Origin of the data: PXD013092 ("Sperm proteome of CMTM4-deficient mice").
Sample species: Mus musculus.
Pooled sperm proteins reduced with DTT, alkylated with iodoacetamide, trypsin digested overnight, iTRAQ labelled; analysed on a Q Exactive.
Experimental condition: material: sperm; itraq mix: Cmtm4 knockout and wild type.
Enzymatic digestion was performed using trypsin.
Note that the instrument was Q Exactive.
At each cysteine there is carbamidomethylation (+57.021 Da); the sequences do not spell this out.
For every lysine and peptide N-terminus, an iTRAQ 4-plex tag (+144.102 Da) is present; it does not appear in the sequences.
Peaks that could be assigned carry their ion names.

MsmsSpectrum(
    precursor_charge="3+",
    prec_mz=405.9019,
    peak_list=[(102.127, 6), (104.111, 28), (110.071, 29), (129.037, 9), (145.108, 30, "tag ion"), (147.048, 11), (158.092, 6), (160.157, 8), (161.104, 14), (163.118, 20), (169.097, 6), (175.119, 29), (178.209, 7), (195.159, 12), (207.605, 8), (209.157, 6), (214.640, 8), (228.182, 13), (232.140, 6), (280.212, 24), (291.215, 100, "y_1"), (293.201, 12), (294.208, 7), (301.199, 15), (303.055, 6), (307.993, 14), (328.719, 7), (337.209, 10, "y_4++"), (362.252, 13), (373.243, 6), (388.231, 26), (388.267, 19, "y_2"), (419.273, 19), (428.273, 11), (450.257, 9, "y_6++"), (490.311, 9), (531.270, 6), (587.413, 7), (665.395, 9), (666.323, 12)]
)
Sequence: ATPEERPK
Confidence: 0.99
Alternative assignments: none found
Molecular formula: C47[13C]6H90N14[15N]2O16
Theoretical neutral mass: 1214.6863 Da
Precursor mass error: -2.0 ppm
Cleavages seen: 4 of 7
Neutral mass: 1214.684 Da